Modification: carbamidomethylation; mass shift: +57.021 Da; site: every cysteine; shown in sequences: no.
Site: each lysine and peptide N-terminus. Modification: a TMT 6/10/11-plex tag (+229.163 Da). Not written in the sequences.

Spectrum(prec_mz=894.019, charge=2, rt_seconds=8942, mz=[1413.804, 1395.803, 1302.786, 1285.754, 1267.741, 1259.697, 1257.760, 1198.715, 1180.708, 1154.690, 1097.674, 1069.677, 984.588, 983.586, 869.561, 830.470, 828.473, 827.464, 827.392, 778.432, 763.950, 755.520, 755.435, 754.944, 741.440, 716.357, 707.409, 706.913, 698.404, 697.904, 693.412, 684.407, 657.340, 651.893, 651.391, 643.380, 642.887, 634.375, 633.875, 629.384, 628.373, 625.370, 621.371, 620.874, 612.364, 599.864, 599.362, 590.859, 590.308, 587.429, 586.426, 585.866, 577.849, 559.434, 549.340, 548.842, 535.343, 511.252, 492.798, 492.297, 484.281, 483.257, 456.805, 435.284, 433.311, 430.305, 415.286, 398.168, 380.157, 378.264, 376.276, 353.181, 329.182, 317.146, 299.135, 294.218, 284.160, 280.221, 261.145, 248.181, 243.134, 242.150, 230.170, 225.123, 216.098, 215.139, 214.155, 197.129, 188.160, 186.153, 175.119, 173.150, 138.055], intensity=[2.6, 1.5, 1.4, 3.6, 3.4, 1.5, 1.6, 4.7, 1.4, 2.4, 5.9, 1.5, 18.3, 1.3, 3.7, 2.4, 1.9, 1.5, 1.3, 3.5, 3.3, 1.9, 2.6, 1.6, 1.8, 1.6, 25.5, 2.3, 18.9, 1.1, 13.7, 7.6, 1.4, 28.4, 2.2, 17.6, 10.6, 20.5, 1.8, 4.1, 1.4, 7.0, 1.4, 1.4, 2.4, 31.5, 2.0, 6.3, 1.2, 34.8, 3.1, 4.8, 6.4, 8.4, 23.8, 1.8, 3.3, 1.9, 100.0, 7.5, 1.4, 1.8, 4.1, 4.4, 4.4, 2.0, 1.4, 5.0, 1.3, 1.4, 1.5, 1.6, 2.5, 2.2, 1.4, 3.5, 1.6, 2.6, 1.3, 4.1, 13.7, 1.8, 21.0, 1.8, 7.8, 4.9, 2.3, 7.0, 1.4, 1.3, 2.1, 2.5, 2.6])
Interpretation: KPANDITSQLEI
Probability: 99%
Molecular formula: C73[13C]8H137N17[15N]2O25
Calculated monoisotopic mass: 1786.0242 Da
Share of listed intensity explained: 53%
Bond coverage: 10 of 11
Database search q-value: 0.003
Precursor neutral mass: 1786.023 Da
Specificity: one end was not made by the enzyme
Residues the ladder does not order: P2-A3
Interpreted peaks:
261.145,y2
587.429,b1
755.520,b3
869.561,b4
984.588,b5
1097.674,b6
549.340,b6^2
1198.715,b7
599.864,b7^2
1285.754,b8
643.380,b8^2
1413.804,b9
707.409,b9^2
763.950,b10^2
828.473,b11^2
243.134,y2-18
484.281,y4-18
1180.708,b7-18
590.859,b7-18^2
1267.741,b8-18
634.375,b8-18^2
1395.803,b9-18
698.404,b9-18^2
754.944,b10-18^2
755.435,b10-17^2
559.434,a1
1069.677,a6
1257.760,a8
197.129,int(IT-18)
214.155,int(QL-28)
215.139,int(IT)
216.098,int(SQ)
242.150,int(QL)
299.135,int(TSQ-18)
317.146,int(TSQ)
329.182,int(SQL)
398.168,int(PAND)
511.252,int(PANDI)
230.170,whole tag

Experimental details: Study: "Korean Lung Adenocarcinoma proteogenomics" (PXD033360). Sample from Homo sapiens. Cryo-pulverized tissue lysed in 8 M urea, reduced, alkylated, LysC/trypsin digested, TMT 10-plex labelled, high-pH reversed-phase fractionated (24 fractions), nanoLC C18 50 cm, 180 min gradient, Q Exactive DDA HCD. Recorded for this sample: material: lung tissue; clinical group: never-smoker lung adenocarcinoma without EGFR or ALK alteration; extract: tryptic peptides, high-pH reversed-phase fraction, global proteome; fraction: 20. The peptides result from digestion with trypsin. The mass spectrometer used was Q Exactive, with HCD as the fragmentation method.